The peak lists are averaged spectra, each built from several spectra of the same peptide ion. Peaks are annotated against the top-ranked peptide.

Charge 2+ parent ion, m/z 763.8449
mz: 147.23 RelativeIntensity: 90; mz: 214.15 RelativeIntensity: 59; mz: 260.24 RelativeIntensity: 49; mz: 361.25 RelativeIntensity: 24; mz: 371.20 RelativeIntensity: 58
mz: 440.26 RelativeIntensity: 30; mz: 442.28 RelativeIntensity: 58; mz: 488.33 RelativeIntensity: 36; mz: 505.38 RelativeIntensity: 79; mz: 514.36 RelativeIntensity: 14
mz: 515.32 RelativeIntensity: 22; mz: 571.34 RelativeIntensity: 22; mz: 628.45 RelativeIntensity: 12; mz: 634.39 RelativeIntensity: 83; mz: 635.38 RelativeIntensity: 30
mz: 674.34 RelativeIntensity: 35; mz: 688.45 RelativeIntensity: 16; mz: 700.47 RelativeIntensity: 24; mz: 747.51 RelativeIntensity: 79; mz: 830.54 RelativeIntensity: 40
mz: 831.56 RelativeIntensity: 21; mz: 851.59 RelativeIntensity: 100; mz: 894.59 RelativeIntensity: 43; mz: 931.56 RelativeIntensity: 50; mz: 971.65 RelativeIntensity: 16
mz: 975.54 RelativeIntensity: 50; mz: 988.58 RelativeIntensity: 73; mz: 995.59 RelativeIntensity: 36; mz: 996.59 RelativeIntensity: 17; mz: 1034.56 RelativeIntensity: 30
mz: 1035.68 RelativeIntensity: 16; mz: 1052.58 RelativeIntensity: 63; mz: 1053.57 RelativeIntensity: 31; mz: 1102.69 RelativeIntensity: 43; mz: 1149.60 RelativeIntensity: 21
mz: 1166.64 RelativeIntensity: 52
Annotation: y1 147.23 | y2 260.24 | y4 505.38 | y5 634.39 | y6 747.51 | y7 894.59 | y8 995.59 | y9 1052.58 | y10 1166.64 | b4 361.25 | y10-NH3 1149.60 | b3-H2O 214.15 | b6-H2O 514.36 | b6-NH3 515.32 | y5 13C 635.38 | y8 13C 996.59 | y9 13C 1053.57
Likeliest peptide: SGSENGTM[+15.9949]IENMIK (0.99)
PTMs: oxidation on M8; Elemental formula: C60H103N17O25S2; Theoretical neutral mass: 1525.6752 Da; Cleavages seen: 9 of 13; Order not shown by the fragments: S1-E4, N11-M12

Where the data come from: Source organism: Zea mays. Ions fragmented via HCD. Fragment tolerance: 0.5 m/z.